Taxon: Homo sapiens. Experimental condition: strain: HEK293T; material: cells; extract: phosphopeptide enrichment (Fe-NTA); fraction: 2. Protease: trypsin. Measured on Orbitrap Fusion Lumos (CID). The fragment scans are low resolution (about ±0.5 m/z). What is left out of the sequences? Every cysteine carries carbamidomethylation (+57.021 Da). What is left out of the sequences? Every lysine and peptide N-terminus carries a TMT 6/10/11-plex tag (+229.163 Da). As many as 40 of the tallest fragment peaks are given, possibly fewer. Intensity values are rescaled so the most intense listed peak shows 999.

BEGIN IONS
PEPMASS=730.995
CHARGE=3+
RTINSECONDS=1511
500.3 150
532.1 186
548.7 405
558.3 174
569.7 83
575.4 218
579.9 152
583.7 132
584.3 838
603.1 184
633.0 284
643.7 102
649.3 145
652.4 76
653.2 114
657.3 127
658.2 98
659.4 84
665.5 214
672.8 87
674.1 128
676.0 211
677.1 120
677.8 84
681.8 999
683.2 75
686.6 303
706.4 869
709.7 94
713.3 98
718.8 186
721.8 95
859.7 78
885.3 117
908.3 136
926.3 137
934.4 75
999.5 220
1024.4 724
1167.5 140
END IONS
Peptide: AGEAPTENPAPPTQQSS(ph)AE
Certainty: 30%
Next best: AGEAPTENPAPPTQQS(ph)SAE, probability 25%; AGEAPTENPAPPT(ph)QQSSAE, probability 5%
Observed mass: 2189.963 Da
Fragment matches, assuming the first: 1024.4 (y9), 558.3 (b4), 885.3 (b7), 999.5 (b8), 548.7 (b9^2), 1167.5 (b10), 584.3 (b10^2), 633.0 (b11^2), 681.8 (b12^2), 859.7 (b15^2), 926.3 (y9-98), 575.4 (b10-18^2)